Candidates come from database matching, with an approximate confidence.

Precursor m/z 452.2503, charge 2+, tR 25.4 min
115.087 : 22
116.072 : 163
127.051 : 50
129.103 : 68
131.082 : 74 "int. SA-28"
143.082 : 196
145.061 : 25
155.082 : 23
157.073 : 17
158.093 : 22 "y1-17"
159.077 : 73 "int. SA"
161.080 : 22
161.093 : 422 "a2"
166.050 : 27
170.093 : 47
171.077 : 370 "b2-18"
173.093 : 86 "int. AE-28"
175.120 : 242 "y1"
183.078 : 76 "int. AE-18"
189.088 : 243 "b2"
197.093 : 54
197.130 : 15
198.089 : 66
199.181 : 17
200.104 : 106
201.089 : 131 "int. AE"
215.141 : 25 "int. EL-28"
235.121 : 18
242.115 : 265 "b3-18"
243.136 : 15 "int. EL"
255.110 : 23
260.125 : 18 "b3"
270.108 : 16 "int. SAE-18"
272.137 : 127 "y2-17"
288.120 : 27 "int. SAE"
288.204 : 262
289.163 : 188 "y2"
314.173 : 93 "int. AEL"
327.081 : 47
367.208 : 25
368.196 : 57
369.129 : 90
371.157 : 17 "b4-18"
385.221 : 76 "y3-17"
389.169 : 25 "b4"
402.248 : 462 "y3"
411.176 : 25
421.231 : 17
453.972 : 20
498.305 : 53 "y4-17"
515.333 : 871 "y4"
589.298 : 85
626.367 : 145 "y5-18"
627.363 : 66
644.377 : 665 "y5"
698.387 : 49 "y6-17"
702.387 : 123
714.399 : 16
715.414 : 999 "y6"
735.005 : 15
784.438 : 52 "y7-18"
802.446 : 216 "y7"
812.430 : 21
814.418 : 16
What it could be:
#1 TSAELLNR 99%
Monoisotopic mass: 902.4821 Da; Mass error: +4.3 ppm; Cleavages seen: 7 of 7; Observed mass: 902.486 Da; Residues whose order the peaks leave open: none

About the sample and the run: The sample material stems from Homo sapiens. The experiment used HCD for fragmentation.